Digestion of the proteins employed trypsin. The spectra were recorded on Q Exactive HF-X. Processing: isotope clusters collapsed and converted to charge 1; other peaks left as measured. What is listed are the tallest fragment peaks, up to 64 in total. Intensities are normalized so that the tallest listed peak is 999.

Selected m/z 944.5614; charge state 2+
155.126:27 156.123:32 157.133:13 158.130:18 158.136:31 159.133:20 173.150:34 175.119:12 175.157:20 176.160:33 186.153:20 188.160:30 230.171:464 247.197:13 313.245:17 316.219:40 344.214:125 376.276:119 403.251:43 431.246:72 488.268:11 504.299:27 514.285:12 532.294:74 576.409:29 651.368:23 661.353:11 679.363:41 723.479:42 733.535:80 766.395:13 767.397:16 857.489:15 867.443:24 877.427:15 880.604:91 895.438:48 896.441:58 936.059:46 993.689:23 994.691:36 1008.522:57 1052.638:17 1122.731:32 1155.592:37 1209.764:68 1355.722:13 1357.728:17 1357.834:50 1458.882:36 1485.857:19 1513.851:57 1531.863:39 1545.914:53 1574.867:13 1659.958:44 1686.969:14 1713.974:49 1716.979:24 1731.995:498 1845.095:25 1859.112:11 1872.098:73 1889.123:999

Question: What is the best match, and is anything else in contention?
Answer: (+229.16)-NSTFSEIFK(+229.16)K(+229.16)
Confidence: 99%

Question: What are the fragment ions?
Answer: {"376.276": "y1", "733.535": "y2", "880.604": "y3", "993.689": "y4", "1122.731": "y5", "1209.764": "y6", "344.214": "b1", "431.246": "b2", "532.294": "b3", "679.363": "b4", "766.395": "b5", "895.438": "b6", "1008.522": "b7", "1155.592": "b8", "514.285": "b3-H2O", "661.353": "b4-H2O", "877.427": "b6-H2O", "316.219": "a1", "403.251": "a2", "504.299": "a3", "651.368": "a4", "867.443": "a6", "230.171": "whole tag"}

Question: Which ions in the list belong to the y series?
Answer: y1, y2, y3, y4, y5 and y6.

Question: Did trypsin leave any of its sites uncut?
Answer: After K9; 1 in total.